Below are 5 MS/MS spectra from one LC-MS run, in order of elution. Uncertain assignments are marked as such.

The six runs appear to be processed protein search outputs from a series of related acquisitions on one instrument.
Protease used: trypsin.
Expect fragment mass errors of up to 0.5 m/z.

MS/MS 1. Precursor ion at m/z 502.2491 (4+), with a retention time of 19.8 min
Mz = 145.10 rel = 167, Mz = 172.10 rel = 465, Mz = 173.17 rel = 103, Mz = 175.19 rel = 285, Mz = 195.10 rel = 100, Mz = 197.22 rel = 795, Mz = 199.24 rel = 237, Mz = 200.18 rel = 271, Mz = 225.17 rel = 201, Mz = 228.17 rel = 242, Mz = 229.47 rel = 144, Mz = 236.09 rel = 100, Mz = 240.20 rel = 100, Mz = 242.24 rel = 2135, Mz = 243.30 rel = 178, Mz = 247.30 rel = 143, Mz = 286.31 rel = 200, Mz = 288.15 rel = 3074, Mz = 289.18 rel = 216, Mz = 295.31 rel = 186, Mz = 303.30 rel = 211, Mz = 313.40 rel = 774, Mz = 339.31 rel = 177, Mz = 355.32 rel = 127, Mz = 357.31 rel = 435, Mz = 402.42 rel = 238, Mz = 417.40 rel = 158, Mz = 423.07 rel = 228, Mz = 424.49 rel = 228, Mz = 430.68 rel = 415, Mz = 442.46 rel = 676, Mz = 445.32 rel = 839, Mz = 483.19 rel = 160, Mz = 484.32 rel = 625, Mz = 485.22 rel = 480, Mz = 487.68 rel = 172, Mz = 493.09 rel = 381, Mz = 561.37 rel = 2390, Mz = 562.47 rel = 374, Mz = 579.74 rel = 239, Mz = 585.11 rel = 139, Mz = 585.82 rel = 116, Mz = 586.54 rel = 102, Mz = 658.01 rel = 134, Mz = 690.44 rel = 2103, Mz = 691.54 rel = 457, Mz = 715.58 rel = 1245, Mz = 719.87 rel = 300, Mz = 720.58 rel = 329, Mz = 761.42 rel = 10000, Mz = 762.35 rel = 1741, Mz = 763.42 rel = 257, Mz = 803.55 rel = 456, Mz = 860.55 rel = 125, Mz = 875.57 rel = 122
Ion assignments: 175.19 [y1], 200.18 [a3], 228.17 [b3], 288.15 [y2], 484.32 [y4], 715.58 [y12^2+], 761.42 [b14^2+]
Sequences that fit:
- GLGDSFEWNRADSSPVLR (confidence 0.99)
Chemical formula: C87H132N26O29 | Matched intensity: 43% | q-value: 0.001

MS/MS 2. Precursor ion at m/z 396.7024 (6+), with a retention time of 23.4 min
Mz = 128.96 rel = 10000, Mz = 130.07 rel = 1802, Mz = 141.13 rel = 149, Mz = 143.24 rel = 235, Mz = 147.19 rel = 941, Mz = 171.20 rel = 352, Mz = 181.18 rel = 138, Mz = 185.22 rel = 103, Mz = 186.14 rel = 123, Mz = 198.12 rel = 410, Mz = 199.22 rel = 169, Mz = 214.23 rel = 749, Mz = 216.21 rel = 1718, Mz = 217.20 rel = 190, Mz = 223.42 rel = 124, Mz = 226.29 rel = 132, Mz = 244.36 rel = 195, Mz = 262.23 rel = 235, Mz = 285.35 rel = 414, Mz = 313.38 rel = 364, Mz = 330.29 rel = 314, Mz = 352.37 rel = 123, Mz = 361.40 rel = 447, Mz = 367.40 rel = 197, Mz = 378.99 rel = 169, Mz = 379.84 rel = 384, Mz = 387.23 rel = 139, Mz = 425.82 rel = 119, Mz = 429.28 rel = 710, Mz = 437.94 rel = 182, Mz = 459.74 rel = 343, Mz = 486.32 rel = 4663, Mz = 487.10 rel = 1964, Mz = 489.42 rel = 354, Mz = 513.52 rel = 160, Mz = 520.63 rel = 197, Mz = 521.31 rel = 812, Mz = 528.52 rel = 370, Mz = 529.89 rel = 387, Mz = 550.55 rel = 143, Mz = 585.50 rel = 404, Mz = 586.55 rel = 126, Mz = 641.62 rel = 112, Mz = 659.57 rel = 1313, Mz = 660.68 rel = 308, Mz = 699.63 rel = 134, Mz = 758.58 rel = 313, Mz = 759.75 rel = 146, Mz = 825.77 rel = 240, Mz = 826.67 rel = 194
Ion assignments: 313.38 [y5^2+], 379.84 [b10^2+], 429.28 [b11^2+], 486.32 [b13^2+], 529.89 [b14^2+], 659.57 [y13^2+]
Sequences that fit:
- KGGGASGGVSVGGSGAGGQQPPPQQPR (confidence 0.60)
- NTYVC[+57.0215]TERPGSERPSLLPNGK (confidence 0.10)

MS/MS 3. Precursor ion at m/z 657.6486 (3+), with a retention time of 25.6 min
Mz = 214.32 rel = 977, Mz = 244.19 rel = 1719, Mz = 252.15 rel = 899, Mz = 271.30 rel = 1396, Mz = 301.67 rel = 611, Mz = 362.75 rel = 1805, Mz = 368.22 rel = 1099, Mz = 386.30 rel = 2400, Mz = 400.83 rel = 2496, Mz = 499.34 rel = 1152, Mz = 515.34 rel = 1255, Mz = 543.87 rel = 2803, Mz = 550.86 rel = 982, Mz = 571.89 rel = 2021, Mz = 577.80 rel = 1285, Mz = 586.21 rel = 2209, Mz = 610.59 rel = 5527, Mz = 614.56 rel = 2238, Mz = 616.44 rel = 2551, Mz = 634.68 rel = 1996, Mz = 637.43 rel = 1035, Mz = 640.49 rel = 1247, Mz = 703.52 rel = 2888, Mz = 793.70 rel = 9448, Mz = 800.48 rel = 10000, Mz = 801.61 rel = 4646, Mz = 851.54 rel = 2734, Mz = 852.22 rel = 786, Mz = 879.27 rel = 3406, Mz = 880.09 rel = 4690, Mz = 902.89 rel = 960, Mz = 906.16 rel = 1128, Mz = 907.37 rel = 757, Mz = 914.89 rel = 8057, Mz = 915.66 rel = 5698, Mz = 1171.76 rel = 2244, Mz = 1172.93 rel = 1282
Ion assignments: 214.32 [b3], 271.30 [b4], 368.22 [b5-H2O], 386.30 [b5], 400.83 [y8^2+], 586.21 [b13^2+], 610.59 [y19^3+], 616.44 [y6], 637.43 [y12^2+], 703.52 [y7], 793.70 [y16^2+], 800.48 [y8], 801.61 [y8 13C], 879.27 [y18^2+], 906.16 [y19-H2O^2+], 914.89 [y19^2+], 1171.76 [b13], 1172.93 [b13 13C]
Sequences that fit:
- AAAGDGPSASEKEPSAPATEK (confidence 0.90)
Chemical formula: C81H131N23O34 | Matched intensity: 64% | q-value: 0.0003

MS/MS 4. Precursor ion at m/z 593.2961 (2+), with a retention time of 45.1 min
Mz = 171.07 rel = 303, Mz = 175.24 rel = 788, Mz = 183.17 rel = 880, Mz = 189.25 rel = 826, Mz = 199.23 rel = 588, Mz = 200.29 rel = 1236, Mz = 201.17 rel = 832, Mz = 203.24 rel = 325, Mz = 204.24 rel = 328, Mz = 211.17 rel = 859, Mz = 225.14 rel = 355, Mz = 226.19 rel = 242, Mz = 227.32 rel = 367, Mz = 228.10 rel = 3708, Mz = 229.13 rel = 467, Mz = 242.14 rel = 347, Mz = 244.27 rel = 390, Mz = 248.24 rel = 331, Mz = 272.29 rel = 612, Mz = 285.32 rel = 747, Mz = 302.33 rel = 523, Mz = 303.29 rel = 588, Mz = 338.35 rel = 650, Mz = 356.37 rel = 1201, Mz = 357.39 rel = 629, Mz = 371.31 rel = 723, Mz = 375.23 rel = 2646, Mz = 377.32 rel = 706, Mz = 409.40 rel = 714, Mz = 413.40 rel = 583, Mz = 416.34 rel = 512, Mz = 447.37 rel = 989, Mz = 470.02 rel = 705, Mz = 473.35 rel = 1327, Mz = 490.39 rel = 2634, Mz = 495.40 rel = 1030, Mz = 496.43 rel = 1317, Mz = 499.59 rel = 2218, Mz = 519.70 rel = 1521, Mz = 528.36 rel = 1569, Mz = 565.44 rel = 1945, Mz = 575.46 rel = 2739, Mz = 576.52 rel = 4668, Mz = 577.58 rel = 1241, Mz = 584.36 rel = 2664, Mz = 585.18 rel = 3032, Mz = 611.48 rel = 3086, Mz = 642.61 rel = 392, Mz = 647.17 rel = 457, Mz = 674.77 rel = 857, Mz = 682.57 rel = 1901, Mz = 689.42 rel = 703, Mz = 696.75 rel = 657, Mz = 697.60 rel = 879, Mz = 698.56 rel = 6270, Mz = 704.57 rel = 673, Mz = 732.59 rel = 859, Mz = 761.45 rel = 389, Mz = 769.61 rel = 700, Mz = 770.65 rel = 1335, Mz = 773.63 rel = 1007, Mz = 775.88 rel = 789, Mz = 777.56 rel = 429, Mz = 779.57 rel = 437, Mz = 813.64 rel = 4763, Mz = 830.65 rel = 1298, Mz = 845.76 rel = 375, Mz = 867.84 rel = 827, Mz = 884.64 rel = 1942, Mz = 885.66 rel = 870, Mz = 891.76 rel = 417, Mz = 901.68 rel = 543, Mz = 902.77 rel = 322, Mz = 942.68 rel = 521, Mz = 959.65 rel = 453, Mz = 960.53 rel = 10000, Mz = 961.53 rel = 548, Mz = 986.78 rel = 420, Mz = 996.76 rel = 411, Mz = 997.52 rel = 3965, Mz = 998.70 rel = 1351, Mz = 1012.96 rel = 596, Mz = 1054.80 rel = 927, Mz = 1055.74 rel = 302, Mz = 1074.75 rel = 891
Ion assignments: 189.25 [y2], 285.32 [b2], 302.33 [y3], 338.35 [b3-H2O], 356.37 [b3], 413.40 [b4], 499.59 [b10^2+], 584.36 [p-H2O^2+], 682.57 [b7], 769.61 [b8], 773.63 [y8], 830.65 [y9], 884.64 [b9], 885.66 [b9 13C], 901.68 [y10], 902.77 [y10 13C], 997.52 [b10], 998.70 [b10 13C], 1054.80 [b11], 1055.74 [b11 13C]
Sequences that fit:
- RQAGPGDSDLGL (confidence 0.99)
Chemical formula: C48H80N16O19 | Matched intensity: 23% | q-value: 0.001

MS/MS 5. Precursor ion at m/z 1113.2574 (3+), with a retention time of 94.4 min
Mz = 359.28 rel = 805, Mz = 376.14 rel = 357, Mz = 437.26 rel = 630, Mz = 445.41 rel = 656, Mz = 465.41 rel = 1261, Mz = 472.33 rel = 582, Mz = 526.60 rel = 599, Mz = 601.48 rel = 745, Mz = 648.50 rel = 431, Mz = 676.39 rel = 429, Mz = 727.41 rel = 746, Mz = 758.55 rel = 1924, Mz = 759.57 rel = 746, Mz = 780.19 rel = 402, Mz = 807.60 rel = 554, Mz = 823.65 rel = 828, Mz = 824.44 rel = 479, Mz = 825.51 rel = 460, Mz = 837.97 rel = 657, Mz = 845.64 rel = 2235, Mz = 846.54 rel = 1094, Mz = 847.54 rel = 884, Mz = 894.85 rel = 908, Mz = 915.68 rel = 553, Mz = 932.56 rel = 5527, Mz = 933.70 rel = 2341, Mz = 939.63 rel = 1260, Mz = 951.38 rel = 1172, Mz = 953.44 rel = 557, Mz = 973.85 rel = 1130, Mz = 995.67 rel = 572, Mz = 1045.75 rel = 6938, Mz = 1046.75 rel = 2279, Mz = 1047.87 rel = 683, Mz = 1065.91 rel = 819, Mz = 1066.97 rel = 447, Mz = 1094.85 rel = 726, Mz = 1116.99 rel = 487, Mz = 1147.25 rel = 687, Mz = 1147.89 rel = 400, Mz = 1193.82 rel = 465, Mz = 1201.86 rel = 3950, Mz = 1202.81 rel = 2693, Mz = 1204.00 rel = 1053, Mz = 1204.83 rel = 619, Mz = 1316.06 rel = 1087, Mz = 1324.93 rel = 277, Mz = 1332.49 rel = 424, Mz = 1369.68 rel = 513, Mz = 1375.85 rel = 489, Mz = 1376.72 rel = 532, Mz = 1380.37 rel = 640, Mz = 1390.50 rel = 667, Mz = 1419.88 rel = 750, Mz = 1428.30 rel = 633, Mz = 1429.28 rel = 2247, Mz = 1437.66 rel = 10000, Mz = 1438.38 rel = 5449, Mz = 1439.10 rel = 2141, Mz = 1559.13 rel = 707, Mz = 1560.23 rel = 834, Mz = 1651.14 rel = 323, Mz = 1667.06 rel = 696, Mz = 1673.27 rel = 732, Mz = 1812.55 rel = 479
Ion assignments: none
Sequences that fit: not identified